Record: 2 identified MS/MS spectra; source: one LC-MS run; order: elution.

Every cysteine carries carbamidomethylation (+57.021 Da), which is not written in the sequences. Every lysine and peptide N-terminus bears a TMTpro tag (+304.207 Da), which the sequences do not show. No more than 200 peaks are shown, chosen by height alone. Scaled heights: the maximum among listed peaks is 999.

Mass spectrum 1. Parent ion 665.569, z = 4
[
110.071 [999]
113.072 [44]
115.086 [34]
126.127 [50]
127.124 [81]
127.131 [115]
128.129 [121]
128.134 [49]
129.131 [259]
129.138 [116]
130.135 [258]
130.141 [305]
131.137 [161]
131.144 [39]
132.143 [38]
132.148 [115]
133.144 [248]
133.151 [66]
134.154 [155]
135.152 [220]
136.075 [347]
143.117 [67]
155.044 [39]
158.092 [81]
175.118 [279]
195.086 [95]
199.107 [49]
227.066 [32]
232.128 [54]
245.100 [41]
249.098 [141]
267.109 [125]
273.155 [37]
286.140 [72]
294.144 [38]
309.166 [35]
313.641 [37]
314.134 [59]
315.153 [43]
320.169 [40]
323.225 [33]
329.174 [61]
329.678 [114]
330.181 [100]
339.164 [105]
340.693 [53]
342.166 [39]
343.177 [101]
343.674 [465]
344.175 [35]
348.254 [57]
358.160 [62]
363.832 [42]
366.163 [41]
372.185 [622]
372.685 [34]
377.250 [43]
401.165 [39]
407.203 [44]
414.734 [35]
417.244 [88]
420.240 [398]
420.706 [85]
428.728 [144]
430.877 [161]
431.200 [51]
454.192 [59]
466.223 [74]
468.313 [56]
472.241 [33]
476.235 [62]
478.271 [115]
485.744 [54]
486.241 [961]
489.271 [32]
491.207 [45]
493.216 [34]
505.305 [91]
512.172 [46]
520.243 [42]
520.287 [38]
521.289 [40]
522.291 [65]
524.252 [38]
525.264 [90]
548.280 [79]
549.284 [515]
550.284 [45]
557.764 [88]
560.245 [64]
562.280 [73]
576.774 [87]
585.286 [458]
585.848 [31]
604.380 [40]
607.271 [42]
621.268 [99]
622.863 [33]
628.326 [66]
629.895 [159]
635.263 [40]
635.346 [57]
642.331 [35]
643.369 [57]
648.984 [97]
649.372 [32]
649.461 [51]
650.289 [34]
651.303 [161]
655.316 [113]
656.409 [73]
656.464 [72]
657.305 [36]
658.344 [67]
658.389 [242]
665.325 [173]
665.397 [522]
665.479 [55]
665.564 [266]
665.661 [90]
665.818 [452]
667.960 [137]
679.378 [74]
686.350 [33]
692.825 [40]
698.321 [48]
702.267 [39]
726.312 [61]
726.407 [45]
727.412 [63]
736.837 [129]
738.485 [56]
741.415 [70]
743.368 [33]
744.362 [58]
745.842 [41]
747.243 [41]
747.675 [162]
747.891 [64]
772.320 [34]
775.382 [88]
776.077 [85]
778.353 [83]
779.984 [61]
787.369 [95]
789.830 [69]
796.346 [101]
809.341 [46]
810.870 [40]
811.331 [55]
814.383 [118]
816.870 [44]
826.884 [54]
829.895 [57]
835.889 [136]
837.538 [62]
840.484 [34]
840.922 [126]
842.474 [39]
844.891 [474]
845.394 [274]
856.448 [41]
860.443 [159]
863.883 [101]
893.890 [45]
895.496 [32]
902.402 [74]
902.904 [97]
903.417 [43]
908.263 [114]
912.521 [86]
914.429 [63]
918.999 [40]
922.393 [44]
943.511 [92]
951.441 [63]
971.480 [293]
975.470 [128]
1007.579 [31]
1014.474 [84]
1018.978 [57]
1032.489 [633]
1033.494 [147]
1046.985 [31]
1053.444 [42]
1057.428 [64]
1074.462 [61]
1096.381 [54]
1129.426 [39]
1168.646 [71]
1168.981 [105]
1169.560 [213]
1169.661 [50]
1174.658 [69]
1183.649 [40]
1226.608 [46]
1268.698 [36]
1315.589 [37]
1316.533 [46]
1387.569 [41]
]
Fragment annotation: imm(H) (110.071) | reporter (126.127) | reporter (127.124) | reporter (127.131) | reporter (128.129) | reporter (128.134) | reporter (129.131) | reporter (129.138) | reporter (130.135) | reporter (130.141) | reporter (131.137) | reporter (131.144) | reporter (132.143) | reporter (132.148) | reporter (133.144) | reporter (133.151) | reporter (134.154) | reporter (135.152) | imm(Y) (136.075) | y1-NH3 (158.092) | y1 (175.118) | internal HG (195.086) | internal PT (199.107) | internal EH-H2O (249.098) | internal EH (267.109) | y4^2+ (273.155) | internal GID (286.140) | internal DPT (314.134) | b3^2+ (343.674) | b3^2+ M+1 (344.175) | b4^2+ (372.185) | b4^2+ M+1 (372.685) | y3 (417.244) | b1 (420.240) | b5^2+ (428.728) | b6^2+ (486.241) | a2 (521.289) | b2 (549.284) | b2 M+1 (550.284) | y10-NH3^2+ (576.774) | b8^2+ (585.286) | b10-H2O^2+ (655.316) | a3 (658.344) | y5 (658.389) | p^4+ (665.564) | p^4+ M+1 (665.818) | b16^3+ (667.960) | b3 (686.350) | y13-H2O^2+ (736.837) | b4 (743.368) | y14-H2O^2+ (787.369) | b12^2+ (814.383) | y15-H2O^2+ (835.889) | y15^2+ (844.891) | y15^2+ M+1 (845.394) | b5 (856.448) | y7 (860.443) | y16-NH3^2+ (893.890) | y16^2+ (902.402) | y16^2+ M+1 (902.904) | b6 (971.480) | y8 (975.470) | y9-H2O (1014.474) | y9 (1032.489) | y9 M+1 (1033.494) | y19-H2O^2+ (1046.985) | b8 (1169.560) | b9 (1226.608) | y11-NH3 (1315.589)
Peptide: DEHGIDPTGTYHGDSDLQLER
Match confidence: confident

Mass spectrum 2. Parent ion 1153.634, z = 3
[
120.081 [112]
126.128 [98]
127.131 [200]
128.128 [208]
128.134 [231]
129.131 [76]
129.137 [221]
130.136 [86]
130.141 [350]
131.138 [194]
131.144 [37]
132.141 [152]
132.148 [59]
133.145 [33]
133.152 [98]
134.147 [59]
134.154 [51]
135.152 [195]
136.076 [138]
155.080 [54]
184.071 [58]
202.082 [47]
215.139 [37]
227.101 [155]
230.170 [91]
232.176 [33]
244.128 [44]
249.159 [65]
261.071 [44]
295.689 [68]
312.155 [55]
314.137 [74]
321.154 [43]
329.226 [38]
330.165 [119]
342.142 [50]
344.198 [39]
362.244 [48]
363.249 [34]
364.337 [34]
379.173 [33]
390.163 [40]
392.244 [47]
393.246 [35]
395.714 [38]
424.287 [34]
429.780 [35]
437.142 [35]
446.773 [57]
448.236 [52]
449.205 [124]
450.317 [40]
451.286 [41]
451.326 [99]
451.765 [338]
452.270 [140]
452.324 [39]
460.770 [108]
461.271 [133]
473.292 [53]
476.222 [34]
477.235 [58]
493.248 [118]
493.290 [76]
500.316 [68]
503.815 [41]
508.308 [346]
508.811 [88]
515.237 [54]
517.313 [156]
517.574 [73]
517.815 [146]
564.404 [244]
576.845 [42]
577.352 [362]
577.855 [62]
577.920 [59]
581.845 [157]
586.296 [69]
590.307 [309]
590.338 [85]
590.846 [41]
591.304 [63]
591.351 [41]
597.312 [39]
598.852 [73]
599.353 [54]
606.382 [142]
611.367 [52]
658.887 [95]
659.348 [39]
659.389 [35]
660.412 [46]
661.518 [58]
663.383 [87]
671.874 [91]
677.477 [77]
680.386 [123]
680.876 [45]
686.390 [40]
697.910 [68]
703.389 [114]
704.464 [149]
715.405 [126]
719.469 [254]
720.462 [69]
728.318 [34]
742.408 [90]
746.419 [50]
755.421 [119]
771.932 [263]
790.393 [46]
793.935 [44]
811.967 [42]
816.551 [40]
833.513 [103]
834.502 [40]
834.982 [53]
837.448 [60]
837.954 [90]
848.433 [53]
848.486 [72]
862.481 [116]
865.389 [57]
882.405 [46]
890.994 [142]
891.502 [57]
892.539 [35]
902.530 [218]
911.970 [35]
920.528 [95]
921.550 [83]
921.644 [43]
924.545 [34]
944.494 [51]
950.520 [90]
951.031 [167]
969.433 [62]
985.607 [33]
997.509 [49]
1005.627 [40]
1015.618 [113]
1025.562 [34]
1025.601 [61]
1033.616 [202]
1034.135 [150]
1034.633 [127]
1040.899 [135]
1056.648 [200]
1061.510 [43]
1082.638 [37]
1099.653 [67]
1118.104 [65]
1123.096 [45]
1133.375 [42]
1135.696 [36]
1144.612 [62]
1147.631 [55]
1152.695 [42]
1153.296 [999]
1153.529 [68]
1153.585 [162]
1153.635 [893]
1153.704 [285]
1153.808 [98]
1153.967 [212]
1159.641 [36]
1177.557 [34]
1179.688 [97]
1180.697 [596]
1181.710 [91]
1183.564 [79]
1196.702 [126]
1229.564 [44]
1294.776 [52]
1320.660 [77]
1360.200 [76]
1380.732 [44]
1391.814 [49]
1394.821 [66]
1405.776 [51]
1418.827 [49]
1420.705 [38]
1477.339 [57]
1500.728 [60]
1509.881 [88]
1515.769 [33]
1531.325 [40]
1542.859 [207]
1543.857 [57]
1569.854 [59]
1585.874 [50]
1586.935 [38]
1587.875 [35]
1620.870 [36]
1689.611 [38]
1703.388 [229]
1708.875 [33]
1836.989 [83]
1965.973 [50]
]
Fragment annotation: imm(F) (120.081) | reporter (126.128) | reporter (127.131) | reporter (128.128) | reporter (128.134) | reporter (129.131) | reporter (129.137) | reporter (130.136) | reporter (130.141) | reporter (131.138) | reporter (131.144) | reporter (132.141) | reporter (132.148) | reporter (133.145) | reporter (133.152) | reporter (134.147) | reporter (134.154) | reporter (135.152) | imm(Y) (136.076) | internal LTD-H2O (312.155) | internal SPE (314.137) | internal LTD (330.165) | internal GPSH (379.173) | b1 (392.244) | y1 (451.326) | internal FLTD (477.235) | b2 (493.290) | y2 (564.404) | b3 (606.382) | b4 (719.469) | b5 (833.513) | a6 (892.539) | b6-H2O (902.530) | b6 (920.528) | a7 (1005.627) | b7-H2O (1015.618) | b7 (1033.616) | a8 (1152.695) | b8 (1180.697) | b8 M+1 (1181.710) | b22-H2O^2+ (1360.200) | b10 (1394.821) | b11 (1509.881)
Peptide: STLINSLFLTDLYSPEYPGPSHRIK picked at isotope +2
Match confidence: fairly confident

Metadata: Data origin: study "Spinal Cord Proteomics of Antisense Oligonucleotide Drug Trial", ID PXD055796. Sample source (organism): Homo sapiens. Sample details: run type: fraction series; material: spinal cord tissue; extract: high-pH reversed-phase peptide fraction; fraction: 28. Digestion protease: trypsin. Acquired on Orbitrap Astral with HCD.